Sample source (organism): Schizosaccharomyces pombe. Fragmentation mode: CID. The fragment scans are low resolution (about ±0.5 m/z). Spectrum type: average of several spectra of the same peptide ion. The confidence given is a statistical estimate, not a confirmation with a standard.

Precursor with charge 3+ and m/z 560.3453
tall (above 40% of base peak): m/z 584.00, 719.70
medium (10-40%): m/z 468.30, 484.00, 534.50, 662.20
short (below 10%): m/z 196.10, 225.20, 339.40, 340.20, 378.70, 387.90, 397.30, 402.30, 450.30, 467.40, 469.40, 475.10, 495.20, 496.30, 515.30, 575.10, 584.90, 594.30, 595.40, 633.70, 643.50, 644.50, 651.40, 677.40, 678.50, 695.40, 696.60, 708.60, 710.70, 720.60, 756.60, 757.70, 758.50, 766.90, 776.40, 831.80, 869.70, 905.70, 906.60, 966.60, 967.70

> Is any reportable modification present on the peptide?
Nope.

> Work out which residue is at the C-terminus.
It is lysine (K).

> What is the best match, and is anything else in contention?
QLDGVVTPILQLRVK
How sure: 0.99

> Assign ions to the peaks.
y10++ 584.00
y13++ 719.70
y12++ 662.20
y8++ 484.00
y9++ 534.50
y11++ 633.70
b5-NH3 496.30
y6 756.60
y5 643.50
b7-H2O 695.40
b6-H2O 594.30
b5-H2O 495.20
y4 515.30
y8 966.60
b13-H2O++ 708.60
b6-H2O isotope 595.40
y8 isotope 967.70
y5 isotope 644.50
b7-H2O isotope 696.60

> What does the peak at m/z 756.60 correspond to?
It is y6 at m/z 756.60: the last 6 residues (LQLRVK), charge 1+.

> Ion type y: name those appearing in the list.
y4, y5, y6, y8, y9, y10, y11, y12 and y13.